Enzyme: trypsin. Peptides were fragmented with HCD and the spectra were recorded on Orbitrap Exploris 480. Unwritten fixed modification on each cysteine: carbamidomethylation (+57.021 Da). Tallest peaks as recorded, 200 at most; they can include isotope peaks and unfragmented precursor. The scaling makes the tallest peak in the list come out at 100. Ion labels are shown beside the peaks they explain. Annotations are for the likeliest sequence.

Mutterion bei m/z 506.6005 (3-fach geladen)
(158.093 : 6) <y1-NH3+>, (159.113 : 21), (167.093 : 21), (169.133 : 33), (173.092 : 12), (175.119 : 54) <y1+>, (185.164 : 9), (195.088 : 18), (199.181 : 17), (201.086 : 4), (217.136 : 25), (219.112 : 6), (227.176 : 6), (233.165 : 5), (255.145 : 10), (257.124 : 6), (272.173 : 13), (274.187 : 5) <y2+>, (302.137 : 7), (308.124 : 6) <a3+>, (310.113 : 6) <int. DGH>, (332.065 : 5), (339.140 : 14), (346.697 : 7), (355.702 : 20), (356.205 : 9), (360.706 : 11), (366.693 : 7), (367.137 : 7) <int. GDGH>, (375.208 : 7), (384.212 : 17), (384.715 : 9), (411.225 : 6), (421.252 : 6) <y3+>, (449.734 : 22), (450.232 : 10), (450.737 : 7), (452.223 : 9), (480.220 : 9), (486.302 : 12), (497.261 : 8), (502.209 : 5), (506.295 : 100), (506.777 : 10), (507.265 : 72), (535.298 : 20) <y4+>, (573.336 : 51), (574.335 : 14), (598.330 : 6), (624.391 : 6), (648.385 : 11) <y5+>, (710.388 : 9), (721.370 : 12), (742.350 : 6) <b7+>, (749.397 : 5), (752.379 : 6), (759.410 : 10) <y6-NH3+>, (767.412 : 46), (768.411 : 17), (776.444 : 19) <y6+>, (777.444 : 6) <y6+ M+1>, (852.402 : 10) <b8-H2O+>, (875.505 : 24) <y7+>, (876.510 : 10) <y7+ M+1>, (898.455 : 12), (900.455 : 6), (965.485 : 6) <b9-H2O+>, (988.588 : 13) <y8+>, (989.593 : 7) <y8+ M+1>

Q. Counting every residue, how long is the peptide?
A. It has 13 residues.

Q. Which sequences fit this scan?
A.
  YGDGHLVQLNFVR	99%

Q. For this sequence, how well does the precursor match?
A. Error +0.7 ppm vs. calculated m/z 506.6002.

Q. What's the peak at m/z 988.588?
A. Identity of m/z 988.588: y8+ - the last 8 residues (LVQLNFVR), charge 1+.